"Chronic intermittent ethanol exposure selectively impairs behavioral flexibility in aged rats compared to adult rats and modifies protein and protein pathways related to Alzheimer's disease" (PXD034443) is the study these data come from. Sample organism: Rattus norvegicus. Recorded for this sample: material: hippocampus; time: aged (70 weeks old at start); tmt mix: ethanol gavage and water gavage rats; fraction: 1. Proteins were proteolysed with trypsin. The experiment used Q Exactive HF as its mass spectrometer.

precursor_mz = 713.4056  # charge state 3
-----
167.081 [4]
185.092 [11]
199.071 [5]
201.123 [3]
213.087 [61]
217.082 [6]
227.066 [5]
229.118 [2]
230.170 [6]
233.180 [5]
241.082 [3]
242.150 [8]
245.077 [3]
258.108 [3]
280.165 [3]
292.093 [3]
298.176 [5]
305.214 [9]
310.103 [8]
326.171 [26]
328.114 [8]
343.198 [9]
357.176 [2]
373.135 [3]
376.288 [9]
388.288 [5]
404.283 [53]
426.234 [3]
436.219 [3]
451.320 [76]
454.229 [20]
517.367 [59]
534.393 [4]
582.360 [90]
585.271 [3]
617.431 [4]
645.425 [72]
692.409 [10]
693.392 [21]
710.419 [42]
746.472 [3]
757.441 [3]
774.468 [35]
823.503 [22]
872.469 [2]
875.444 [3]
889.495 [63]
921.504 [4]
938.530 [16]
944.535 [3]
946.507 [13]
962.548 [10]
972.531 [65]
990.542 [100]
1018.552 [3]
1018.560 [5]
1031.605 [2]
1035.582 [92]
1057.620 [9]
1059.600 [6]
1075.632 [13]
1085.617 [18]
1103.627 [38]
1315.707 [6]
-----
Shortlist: {"(tmtpro)-VLQEDTLPDLQMK(tmtpro)": "99%"}
Modifications: a TMTpro tag on the N-terminus and a TMTpro tag on K13
Monoisotopic mass: 2137.1950 Da
Mass error: -0.0 ppm
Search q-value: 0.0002
From protein: Basigin (Bsg, P26453)
Position in protein: 177-189
Order not fixed by the main ion series: none
Fragment matches:
ion	m/z
b6	990.54
y6	1035.58
y2	582.36
y1	451.32
b3	645.43
b6-H2O	972.53
b5	889.50
internal-PD	213.09
b2	517.37
b1	404.28
y3	710.42
b7	1103.63
b4	774.47
internal-LPD	326.17
y4	823.50
y3-NH3	693.39
internal-PDLQ	454.23
b7-H2O	1085.62
y5	938.53
a7	1075.63
internal-PD-CO	185.09
y3-H2O	692.41
a6	962.55
tag ion	305.21
a1	376.29
internal-LQ	242.15
b9	1315.71
internal-DT	217.08
y6-NH3	1018.56
internal-ED-H2O	227.07
internal-DT-H2O	199.07
a3	617.43
y5-NH3	921.50
a4	746.47
internal-DL-CO	201.12
internal-ED	245.08
b4-NH3	757.44
internal-QED	373.14
internal-QE	258.11
internal-PDLQM	585.27
internal-DLQ	357.18
b5-NH3	872.47
internal-DL	229.12